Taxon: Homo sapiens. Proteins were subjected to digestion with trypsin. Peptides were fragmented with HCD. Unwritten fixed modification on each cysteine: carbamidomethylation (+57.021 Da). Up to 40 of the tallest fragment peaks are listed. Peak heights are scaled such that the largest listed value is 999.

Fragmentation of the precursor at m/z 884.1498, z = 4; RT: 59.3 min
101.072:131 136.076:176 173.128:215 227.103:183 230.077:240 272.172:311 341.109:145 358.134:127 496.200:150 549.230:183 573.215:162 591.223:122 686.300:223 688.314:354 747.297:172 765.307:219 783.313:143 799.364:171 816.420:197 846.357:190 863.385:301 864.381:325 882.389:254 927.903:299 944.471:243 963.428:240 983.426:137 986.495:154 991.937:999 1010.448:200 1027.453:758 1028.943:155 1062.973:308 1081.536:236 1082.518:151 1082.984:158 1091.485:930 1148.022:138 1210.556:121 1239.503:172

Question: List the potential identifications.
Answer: EGPGPEDTVQDNLGAAGAEEEQEEHQKCQQPR
Match confidence: 99%
Alternatives: none

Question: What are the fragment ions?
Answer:
ion	m/z
y2	272.17
y5	688.31
y6	816.42
y7	944.47
y8	1081.54
y9	1210.56
y13 2+	863.39
y14 2+	927.90
y15 2+	963.43
y16 2+	991.94
y17 2+	1027.45
y18 2+	1062.97
y19 2+	1091.49
y20 2+	1148.02
b8	783.31
b9	882.39
b10	1010.45
b12	1239.50
y16-NH3 2+	983.43
y19-NH3 2+	1082.98
b6-H2O	549.23
b8-H2O	765.31
b9-H2O	864.38
internal-PE	227.10
internal-DN	230.08
internal-QDN	358.13
internal-PGPED	496.20
Imm-Q	101.07

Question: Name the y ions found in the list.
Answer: y2, y5, y6, y7, y8, y9, y13, y14, y15, y16, y17, y18, y19 and y20.

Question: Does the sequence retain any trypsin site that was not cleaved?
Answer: Yes: after K27 (1 in all).

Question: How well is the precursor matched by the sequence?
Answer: The calculated value is m/z 884.1422, and the resulting error is +8.6 ppm.